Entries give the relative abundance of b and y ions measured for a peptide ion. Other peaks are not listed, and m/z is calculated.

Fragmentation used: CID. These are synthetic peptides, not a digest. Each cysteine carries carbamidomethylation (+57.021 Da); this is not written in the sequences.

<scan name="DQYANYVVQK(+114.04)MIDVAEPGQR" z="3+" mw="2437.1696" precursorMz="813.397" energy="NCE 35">
<x>244.09 303.18 360.20 378.70 407.16 457.25 478.19 492.76 558.28 586.29 592.24 657.33 662.32 679.35 727.84 743.38 755.30 756.40 784.38 792.91 841.90 842.45 854.37 871.43 891.43 923.98 926.95 953.44 981.00 984.51 991.47 1016.52 1040.00 1068.51 1081.49 1098.05 1115.55 1132.54 1323.63 1454.67</x>
<intensity>6 1 3 2 10 93 6 2 4 64 7 59 10 15 9 14 17 35 24 15 10 33 15 55 23 14 14 13 29 33 42 38 3 2 10 100 6 6 3 2</intensity>
<label>"b2" "y2" "y3" "y7^2+" "b3" "y4" "b4" "y9^2+" "y10^2+" "y5" "b5" "y6" "b10^2+" "y11^2+" "b11^2+" "y12^2+" "b6" "y7" "b12^2+" "y13^2+" "b13^2+" "y14^2+" "b7" "y8" "b14^2+" "y15^2+" "b15^2+" "b8" "y16^2+" "y9" "b16^2+" "y17^2+" "b17^2+" "b18^2+" "b9" "y18^2+" "y10" "b19^2+" "b10" "b11"</label>
</scan>

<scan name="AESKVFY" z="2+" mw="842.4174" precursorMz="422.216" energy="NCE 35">
<x>182.08 201.09 288.12 329.15 331.68 386.70 416.21 515.28 556.31 643.34 662.35 772.39</x>
<intensity>23 40 2 7 3 2 3 6 3 100 37 2</intensity>
<label>"y1" "b2" "b3" "y2" "b6^2+" "y6^2+" "b4" "b5" "y4" "y5" "b6" "y6"</label>
</scan>

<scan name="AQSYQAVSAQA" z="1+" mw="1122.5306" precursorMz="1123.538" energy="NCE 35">
<x>450.20 475.25 546.29 578.26 649.29 674.35 748.36 835.39 837.41 906.43 924.44 1034.49</x>
<intensity>6 2 4 3 12 5 62 24 4 68 7 100</intensity>
<label>"b4" "y5" "y6" "b5" "b6" "y7" "b7" "b8" "y8" "b9" "y9" "b10"</label>
</scan>

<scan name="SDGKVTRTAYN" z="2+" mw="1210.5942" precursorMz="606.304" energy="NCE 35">
<x>244.13 296.12 388.18 458.75 468.21 476.76 487.25 505.27 540.28 562.79 588.30 624.31 725.36 744.40 824.43 845.45 916.48 1079.55</x>
<intensity>1 11 7 11 2 4 14 100 12 1 36 12 42 6 27 4 8 8</intensity>
<label>"b5^2+" "y2" "b4" "b9^2+" "y4" "y8^2+" "b5" "y9^2+" "b10^2+" "y10^2+" "b6" "y5" "y6" "b7" "y7" "b8" "b9" "b10"</label>
</scan>

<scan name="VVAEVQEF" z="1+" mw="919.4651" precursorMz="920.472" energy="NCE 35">
<x>295.13 399.22 423.19 498.29 522.26 626.35 651.30 722.34 755.39</x>
<intensity>2 18 15 24 9 36 6 16 100</intensity>
<label>"y2" "b4" "y3" "b5" "y4" "b6" "y5" "y6" "b7"</label>
</scan>

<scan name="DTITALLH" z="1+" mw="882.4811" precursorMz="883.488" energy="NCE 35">
<x>269.16 382.24 431.21 453.28 502.25 554.33 615.33 667.41 728.42 768.46</x>
<intensity>14 9 3 7 18 15 100 5 57 28</intensity>
<label>"y2" "y3" "b4" "y4" "b5" "y5" "b6" "y6" "b7" "y7"</label>
</scan>

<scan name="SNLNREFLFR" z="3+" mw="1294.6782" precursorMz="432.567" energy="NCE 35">
<x>175.12 202.08 218.14 291.67 293.16 315.17 322.19 357.68 435.27 487.76 491.27 547.81 582.34 604.83 711.38 714.35</x>
<intensity>4 20 2 4 1 5 16 4 3 3 40 100 12 7 2 2</intensity>
<label>"y1" "b2" "y3^2+" "y4^2+" "b5^2+" "b3" "y2" "b6^2+" "y3" "b8^2+" "y7^2+" "y8^2+" "y4" "y9^2+" "y5" "b6"</label>
</scan>

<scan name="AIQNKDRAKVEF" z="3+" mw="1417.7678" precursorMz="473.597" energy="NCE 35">
<x>166.09 185.13 278.17 313.19 375.22 394.20 413.73 432.73 496.78 513.30 553.80 555.32 562.83 593.33 617.83 627.35 670.35 674.37 749.43</x>
<intensity>9 11 2 3 16 2 5 8 8 9 70 2 16 2 100 41 8 9 3</intensity>
<label>"y1" "b2" "b5^2+" "b3" "y6^2+" "y3" "b7^2+" "y7^2+" "y8^2+" "b9^2+" "y9^2+" "b5" "b10^2+" "y5" "y10^2+" "b11^2+" "b6" "y11^2+" "y6"</label>
</scan>

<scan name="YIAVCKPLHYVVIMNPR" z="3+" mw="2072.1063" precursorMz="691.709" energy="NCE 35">
<x>272.17 277.15 348.19 386.21 414.74 416.72 447.26 473.26 496.27 517.26 541.79 564.80 607.29 621.34 623.33 630.34 669.87 672.86 722.39 729.41 733.92 735.39 778.94 813.93 828.48 832.44 844.46 863.47 898.99 901.48 945.52 950.00 955.53 991.54 1082.58 1128.60 1338.74</x>
<intensity>8 11 12 8 1 2 7 2 3 13 8 4 8 2 18 19 18 30 14 30 17 7 7 48 20 2 7 26 100 5 3 2 3 11 3 1 3</intensity>
<label>"y2" "b2" "b3" "y3" "y7^2+" "b7^2+" "b4" "b8^2+" "y8^2+" "y4" "b9^2+" "y9^2+" "b5" "y10^2+" "b10^2+" "y5" "y11^2+" "b11^2+" "b12^2+" "y6" "y12^2+" "b6" "b13^2+" "y13^2+" "y7" "b7" "b14^2+" "y14^2+" "y15^2+" "b15^2+" "b8" "b16^2+" "y16^2+" "y8" "b9" "y9" "y11"</label>
</scan>

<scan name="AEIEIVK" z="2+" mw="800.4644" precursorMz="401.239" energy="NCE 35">
<x>147.11 201.09 246.18 314.17 359.27 365.72 488.31 556.30 601.39 655.37 730.43</x>
<intensity>3 45 3 5 3 2 15 3 100 7 3</intensity>
<label>"y1" "b2" "y2" "b3" "y3" "y6^2+" "y4" "b5" "y5" "b6" "y6"</label>
</scan>

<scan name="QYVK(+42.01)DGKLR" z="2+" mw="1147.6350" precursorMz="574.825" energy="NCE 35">
<x>175.12 237.16 288.20 292.13 367.18 379.73 391.20 416.30 429.26 431.23 473.32 487.77 510.80 561.30 588.35 676.33 733.35 758.45 857.52 861.45 974.53 1020.58</x>
<intensity>28 2 26 22 3 19 35 12 53 5 100 16 65 21 64 30 5 78 74 13 17 25</intensity>
<label>"y1" "y4^2+" "y2" "b2" "b6^2+" "y6^2+" "b3" "y3" "y7^2+" "b7^2+" "y4" "b8^2+" "y8^2+" "b4" "y5" "b5" "b6" "y6" "y7" "b7" "b8" "y8"</label>
</scan>